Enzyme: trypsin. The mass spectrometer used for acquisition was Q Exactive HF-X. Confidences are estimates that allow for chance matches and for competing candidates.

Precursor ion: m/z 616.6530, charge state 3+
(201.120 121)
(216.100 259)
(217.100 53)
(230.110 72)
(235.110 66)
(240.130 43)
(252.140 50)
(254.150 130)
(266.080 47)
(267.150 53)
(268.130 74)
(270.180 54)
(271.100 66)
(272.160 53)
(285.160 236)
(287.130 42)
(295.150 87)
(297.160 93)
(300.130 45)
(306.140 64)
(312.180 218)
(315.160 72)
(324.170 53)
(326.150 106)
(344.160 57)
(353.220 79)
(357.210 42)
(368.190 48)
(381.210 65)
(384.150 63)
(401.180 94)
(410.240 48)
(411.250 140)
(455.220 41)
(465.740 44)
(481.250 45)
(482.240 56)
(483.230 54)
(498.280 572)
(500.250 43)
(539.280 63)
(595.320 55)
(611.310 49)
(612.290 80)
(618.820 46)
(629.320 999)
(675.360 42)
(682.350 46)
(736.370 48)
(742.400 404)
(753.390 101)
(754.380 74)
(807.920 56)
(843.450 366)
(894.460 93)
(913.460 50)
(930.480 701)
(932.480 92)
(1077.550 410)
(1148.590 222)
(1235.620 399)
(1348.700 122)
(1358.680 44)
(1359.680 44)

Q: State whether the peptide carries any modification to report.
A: The answer is no.

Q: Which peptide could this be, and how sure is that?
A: NTQGVISAFSTIMSVHR
Match confidence: 99%
Next best: none in contention

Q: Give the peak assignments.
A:
629.320 → y5
930.480 → y8
498.280 → y4
1077.550 → y9
742.400 → y6
1235.620 → y11
843.450 → y7
216.100 → b2
1148.590 → y10
312.180 → y2
411.250 → y3
254.150 → int. ISA-H2O
1348.700 → y12
326.150 → b3-H2O
753.390 → b8-H2O
401.180 → b4
295.150 → y2-NH3
612.290 → y5-NH3
754.380 → b8-NH3
315.160 → y5++
235.110 → int. FS
539.280 → y9++
384.150 → b4-NH3
344.160 → b3
482.240 → b5-H2O
807.920 → y15-H2O++
595.320 → b6-H2O
270.180 → int. GVI
272.160 → int. ISA
324.170 → int. SVH
913.460 → y8-NH3
611.310 → y5-H2O
682.350 → b7-H2O
481.250 → y4-NH3
465.740 → y8++
500.250 → b5